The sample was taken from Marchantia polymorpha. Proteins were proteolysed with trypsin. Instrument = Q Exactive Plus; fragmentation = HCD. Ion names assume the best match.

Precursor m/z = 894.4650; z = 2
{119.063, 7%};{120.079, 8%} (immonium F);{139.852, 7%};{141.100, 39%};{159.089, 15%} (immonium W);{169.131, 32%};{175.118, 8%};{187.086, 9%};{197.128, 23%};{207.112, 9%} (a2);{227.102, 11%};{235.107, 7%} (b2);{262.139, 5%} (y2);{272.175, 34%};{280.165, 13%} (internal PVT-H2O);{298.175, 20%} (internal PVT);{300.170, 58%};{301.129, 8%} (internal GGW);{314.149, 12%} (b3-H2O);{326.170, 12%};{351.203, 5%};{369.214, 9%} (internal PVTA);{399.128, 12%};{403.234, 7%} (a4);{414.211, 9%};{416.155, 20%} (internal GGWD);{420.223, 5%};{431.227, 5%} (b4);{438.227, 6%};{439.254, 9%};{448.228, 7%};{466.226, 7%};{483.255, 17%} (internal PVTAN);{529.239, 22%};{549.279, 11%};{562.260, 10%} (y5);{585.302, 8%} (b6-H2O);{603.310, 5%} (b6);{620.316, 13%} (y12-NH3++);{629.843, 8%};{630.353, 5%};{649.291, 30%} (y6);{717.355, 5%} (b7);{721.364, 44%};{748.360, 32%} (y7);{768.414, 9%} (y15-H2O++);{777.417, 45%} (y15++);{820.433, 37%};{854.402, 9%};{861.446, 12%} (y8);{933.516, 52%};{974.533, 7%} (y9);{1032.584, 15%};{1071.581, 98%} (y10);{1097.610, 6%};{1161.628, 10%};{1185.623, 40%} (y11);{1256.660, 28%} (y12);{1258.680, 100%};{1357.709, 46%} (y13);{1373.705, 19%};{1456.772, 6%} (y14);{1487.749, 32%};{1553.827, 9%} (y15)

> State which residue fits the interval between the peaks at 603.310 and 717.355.
With a residue mass of 114.043, asparagine (N) matches the gap of 114.045.

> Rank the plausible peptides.
FSPVTANPLIVSGGWDK
Confidence: strong
Not ruled out: none found
Probable second peptide in the scan: IWNDPEVLVTATC[+57.0215]IR (2+), giving 175.118 [y1] | 300.170 [b2] | 414.211 [b3] | 529.239 [b4] | 549.279 [y4] | 721.364 [y6] | 820.433 [y7] | 854.402 [b7] | 933.516 [y8] | 1032.584 [y9] | 1161.628 [y10] | 1258.680 [y11] | 1373.705 [y12] | 1487.749 [y13]